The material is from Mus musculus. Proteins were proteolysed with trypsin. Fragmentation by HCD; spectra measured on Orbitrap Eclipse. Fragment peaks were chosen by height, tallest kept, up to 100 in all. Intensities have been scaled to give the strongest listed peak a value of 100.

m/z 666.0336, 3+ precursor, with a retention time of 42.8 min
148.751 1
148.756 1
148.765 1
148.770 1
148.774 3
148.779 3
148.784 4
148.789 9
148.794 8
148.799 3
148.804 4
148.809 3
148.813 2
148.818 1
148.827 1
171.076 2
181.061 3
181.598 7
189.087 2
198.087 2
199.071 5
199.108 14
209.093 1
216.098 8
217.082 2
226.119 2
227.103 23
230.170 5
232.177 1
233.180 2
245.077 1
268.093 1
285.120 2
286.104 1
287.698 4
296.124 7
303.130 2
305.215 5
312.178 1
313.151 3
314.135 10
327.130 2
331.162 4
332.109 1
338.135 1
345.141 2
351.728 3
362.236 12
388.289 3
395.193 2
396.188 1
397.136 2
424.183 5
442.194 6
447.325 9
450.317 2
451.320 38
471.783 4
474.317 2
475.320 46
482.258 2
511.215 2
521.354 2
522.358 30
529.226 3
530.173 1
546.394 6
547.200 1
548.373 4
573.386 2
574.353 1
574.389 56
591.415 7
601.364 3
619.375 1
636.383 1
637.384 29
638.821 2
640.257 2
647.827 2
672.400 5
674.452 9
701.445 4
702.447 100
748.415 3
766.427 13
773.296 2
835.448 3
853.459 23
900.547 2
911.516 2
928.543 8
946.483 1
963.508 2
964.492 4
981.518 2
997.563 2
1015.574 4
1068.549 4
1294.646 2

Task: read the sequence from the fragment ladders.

The precursor is at m/z 666.0336, its charge is 3+, and its neutral mass is 1995.079 Da.

y ladder, read from the C-terminal end, beginning with water plus a proton (19.018):
y1 451.320: +432.302 = K(+304.21)
y2 522.358: +71.038 = A
y3 637.384: +115.026 = D
y4 766.427: +129.043 = E
y5 853.459: +87.032 = S
y6 981.518: +128.059 = Q
y7 1068.549: +87.031 = S
y9 1294.646: +226.097 = a mass that would fit E + P
Step from the last y ion to MH+: 701.44 = an open gap

Reading from the N-terminal end, the b series starts at a proton (1.007):
b1 362.236: +361.229 = G with the terminal +304.21
b2 475.320: +113.084 = L/I
b3 574.389: +99.069 = V
b4 702.447: +128.058 = Q
b6 928.543: +226.096 = a mass that would fit E + P
b7 1015.574: +87.031 = S

Putting the steps together: (tmtpro)-GLVQ[226.096 Da]SQSEDAK(tmtpro). This is not a full sequence. Any L could be I.

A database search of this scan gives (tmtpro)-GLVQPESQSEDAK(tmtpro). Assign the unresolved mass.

226.096: PE, 226.095 by calculation
Peptide mass: 1995.077 Da (calculated).

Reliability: very high
Fragment matches:
int. ES-CO 189.09
int. SQ-H2O 198.09
int. ES-H2O 199.07
int. PE-CO 199.11
int. PE-H2O 209.09
int. SQ 216.10
int. ES 217.08
int. QP 226.12
int. PE 227.10
int. ED 245.08
int. SQS-H2O 285.12
int. PES-H2O 296.12
int. SQS 303.13
whole tag 305.22
int. PES 314.14
int. ESQ-H2O 327.13
int. SED 332.11
int. ESQ 345.14
b1 362.24
int. QPES 442.19
a2 447.33
y1 451.32
b2 475.32
y6-H2O++ 482.26
y2 522.36
int. PESQS 529.23
a3 546.39
b3 574.39
y3-H2O 619.38
y3 637.38
y9-H2O++ 638.82
y9++ 647.83
a4 674.45
b4 702.45
y4-H2O 748.42
y4 766.43
y5-H2O 835.45
y5 853.46
a6 900.55
b6-NH3 911.52
b6 928.54
y6-H2O 963.51
y6-NH3 964.49
y6 981.52
b7-H2O 997.56
b7 1015.57
y7 1068.55
y9 1294.65